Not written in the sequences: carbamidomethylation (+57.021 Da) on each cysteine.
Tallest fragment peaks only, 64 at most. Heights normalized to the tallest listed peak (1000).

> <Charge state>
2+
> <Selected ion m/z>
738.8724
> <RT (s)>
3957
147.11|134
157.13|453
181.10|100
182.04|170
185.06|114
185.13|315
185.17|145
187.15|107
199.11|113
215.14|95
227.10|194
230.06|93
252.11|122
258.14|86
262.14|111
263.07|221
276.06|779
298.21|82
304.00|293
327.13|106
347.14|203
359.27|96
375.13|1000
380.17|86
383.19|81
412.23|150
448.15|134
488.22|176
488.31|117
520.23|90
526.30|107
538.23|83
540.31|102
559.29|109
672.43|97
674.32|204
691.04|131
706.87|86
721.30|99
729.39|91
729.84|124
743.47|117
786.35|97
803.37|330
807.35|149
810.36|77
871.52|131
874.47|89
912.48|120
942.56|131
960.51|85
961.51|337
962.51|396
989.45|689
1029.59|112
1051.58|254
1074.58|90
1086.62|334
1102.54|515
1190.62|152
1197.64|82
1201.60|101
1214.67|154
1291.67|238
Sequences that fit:
* DM(+15.99)QGSAQALAEIVK | 99%
Modifications: oxidation on M2 | Theoretical neutral mass: 1475.7290 Da | Backbone bonds with an ion: 10 of 13 | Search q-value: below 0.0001 | Source protein: Dystonin (DST, A0AAA9SCC2) | Taxon: Bos taurus | Residues the ladder does not order: D1-M2, L9-A10, I12-V13
Fragment assignments: {"y1": 147.11, "b2": 263.07, "b3-CH4SO": 327.13, "y3": 359.27, "b4": 448.15, "y4": 488.31, "y6": 672.43, "precursor-CH4SO²⁺": 706.87, "y7": 743.47, "y8": 871.52, "y9": 942.56, "b10": 989.45, "y10": 1029.59, "y11": 1086.62, "y12-NH3": 1197.64, "y12": 1214.67}
Another precursor seems to contribute: CDVLWEDFHQK (2+, m/z 738.83): b2 276.06, b3 375.13, y3 412.23, b4 488.22, y5 674.32, y6 803.37, y8 1102.54, y9 1201.60

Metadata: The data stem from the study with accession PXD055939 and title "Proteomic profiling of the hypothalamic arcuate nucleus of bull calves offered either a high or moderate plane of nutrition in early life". Sample: Bos taurus. Sample conditions: material: hypothalamic arcuate nucleus. The proteins had been digested by trypsin. Instrument = Q Exactive HF; fragmentation = HCD.